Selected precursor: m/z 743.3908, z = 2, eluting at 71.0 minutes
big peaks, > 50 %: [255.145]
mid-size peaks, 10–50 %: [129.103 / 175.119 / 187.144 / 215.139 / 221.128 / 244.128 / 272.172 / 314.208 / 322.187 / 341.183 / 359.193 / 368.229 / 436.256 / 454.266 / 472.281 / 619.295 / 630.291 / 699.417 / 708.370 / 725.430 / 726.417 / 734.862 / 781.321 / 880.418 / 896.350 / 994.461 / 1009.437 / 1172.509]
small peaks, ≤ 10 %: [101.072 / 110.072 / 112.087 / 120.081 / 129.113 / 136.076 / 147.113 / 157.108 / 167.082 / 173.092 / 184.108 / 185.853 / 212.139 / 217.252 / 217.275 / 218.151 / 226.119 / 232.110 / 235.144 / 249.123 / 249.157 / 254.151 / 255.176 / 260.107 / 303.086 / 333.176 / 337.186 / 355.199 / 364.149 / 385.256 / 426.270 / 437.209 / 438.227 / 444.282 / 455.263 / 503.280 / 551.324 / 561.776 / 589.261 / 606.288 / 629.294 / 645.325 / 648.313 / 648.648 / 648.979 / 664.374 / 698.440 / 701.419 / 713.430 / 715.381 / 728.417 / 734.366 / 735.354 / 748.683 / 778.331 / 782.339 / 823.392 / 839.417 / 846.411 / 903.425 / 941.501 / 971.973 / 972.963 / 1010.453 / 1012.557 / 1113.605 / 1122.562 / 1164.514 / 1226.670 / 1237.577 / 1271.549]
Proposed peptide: QMLTASHTLAVDAK
Match probability: 0.90
Competing matches: none in contention
Calculated mass: 1484.7657 Da
Error: +0.9 ppm
Matched intensity: 11%
Bonds covered: 8 of 13
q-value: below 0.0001
Source protein: Protein-tyrosine kinase 2-beta (PTK2B, Q14289)
Peak labels:
| m/z | ion |
|---|---|
| 699.42 | y7-H2O |
| 129.10 | y1-H2O |
| 734.86 | precursor-NH3(2+) |
| 218.15 | y2 |
| 110.07 | immonium H |
| 147.11 | y1 |
| 333.18 | y3 |
| 503.28 | y5 |
| 260.11 | b2 |
| 1012.56 | y10 |
| 941.50 | y9 |
| 1113.61 | y11 |
| 1226.67 | y12 |
| 232.11 | a2 |
| 101.07 | a1 |
Likely co-fragmented peptide: TFDKNGDGTIDFR, charge 2, m/z 743.35; its peaks: y1 175.12, b2 249.12, y2 322.19, b3 364.15, b5 606.29, y6 708.37, y7 823.39, y8 880.42, y9 994.46, y10 1122.56, b11 1164.51, y11 1237.58

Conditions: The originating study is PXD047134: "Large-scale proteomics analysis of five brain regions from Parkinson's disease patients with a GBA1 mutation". Origin (species): Homo sapiens. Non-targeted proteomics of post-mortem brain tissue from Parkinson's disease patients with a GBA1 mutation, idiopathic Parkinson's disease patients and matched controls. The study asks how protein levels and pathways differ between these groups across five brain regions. The enzyme used for digestion was trypsin. Measured on Q Exactive HF (HCD).